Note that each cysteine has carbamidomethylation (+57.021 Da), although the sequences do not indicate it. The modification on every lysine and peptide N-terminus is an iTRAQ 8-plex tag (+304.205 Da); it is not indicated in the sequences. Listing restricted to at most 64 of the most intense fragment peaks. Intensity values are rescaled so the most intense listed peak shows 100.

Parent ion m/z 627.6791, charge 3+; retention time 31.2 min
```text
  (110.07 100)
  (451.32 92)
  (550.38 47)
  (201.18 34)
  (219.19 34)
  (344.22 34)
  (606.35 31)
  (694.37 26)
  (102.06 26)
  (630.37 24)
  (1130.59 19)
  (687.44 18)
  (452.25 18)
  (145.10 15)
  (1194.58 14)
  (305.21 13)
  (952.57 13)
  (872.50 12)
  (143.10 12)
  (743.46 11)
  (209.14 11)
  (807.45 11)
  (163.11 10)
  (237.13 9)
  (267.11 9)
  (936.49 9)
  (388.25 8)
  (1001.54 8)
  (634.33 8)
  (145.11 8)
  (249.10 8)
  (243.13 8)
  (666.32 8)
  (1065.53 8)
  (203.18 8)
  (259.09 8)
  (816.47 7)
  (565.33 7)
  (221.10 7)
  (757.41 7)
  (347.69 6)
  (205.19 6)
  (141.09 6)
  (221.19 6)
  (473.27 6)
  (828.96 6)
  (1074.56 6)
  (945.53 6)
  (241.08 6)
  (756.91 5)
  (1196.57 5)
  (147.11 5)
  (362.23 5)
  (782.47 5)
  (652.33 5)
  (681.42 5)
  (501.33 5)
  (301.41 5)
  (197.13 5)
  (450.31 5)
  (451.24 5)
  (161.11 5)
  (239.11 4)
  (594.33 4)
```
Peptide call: M[Oxidation]LEIEEEHVK
Certainty: 99%
Modified residues: oxidation on M1
Formula: C68[13C]14H137N19[15N]2O26S
Theoretical neutral mass: 1880.0175 Da
Cleavages seen: 9 of 9
Measured neutral mass: 1880.015 Da
Stretches of unproven order: none
Fragment annotation: 451.32 y1, 550.38 y2, 687.44 y3, 344.22 y3^2, 816.47 y4, 945.53 y5, 473.27 y5^2, 1074.56 y6, 594.33 y7^2, 452.25 b1, 565.33 b2, 694.37 b3, 807.45 b4, 936.49 b5, 1065.53 b6, 1194.58 b7, 666.32 b8^2, 501.33 b2-64, 630.37 b3-64, 743.46 b4-64, 872.50 b5-64, 1001.54 b6-64, 1130.59 b7-64, 606.35 p-64^3, 209.14 internal HV-28, 237.13 internal HV, 239.11 internal EH-28, 241.08 internal EE-18, 243.13 internal LE, 249.10 internal EH-18, 259.09 internal EE, 267.11 internal EH, 102.06 immonium E, 110.07 immonium H, 305.21 whole tag

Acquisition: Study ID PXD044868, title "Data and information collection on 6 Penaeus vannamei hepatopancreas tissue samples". Sample source (organism): Penaeus vannamei. The digestion used trypsin. Instrument = Q Exactive HF.